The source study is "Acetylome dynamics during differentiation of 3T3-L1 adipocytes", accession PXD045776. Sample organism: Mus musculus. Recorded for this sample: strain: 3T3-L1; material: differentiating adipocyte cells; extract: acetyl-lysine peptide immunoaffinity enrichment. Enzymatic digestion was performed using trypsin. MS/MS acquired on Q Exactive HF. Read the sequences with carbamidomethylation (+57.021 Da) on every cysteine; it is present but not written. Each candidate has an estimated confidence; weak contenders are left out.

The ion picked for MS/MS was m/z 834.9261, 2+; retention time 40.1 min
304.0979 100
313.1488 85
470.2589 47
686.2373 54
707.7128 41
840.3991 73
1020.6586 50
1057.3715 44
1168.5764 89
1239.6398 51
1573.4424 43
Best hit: TASAVAGK(ac)TPDASPEPK - 90%
Modifications: acetylation on K8 | Chemical formula: C71H117N19O27 | Intensity explained: 51% | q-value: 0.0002 | From protein: 26S proteasome non-ATPase regulatory subunit 1 (Psmd1, Q3TXS7) | Protein positions: 303-319 | Protein's organism: Mus musculus | Residues whose order the peaks leave open: T1-V5, G7-T9, P10-S13, P14-K17
Ion assignments: 313.1488 -> b4-H2O+, 470.2589 -> y4+, 840.3991 -> y8+, 1168.5764 -> y11+, 1239.6398 -> y12+